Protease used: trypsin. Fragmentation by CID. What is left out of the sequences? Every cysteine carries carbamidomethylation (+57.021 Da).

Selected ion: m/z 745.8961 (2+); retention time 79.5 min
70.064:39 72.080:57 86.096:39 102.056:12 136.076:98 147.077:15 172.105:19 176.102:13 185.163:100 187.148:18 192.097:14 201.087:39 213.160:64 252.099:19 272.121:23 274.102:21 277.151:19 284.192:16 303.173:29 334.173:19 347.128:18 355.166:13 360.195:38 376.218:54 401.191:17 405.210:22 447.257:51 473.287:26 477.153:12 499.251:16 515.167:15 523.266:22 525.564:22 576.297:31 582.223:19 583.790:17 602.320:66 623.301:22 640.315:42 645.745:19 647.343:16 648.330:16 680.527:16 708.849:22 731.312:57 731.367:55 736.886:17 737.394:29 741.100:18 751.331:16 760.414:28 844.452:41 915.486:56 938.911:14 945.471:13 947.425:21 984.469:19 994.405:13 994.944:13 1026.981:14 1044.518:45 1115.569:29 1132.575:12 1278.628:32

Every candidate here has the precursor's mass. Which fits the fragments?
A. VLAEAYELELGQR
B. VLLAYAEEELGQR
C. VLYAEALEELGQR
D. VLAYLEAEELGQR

Best fit: C
b and y ions matched: 9 for A, 8 for B, 16 for C and 11 for D.

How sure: 0.99
Labelled peaks:
- y2 +QR, 303.173
- y3 +G, 360.195
- y4 +L, 473.287
- y5 +E, 602.320
- y6 +E, 731.367
- y7 +L, 844.452
- y8 +A, 915.486
- y9 +E, 1044.518
- y10 +A, 1115.569
- y11 +Y, 1278.628
- b2 +VL, 213.160
- b3 +Y, 376.218
- b4 +A, 447.257
- b5 +E, 576.297
- b6 +A, 647.343
- b7 +L, 760.414
- a2, 185.163
- precursor-H2O++, 736.886
- precursor-NH3++, 737.394
- internal AE, 201.087
- internal AEA, 272.121
- internal LY, 277.151
- V immonium, 72.080
- L/I immonium, 86.096
- E immonium, 102.056
- Y immonium, 136.076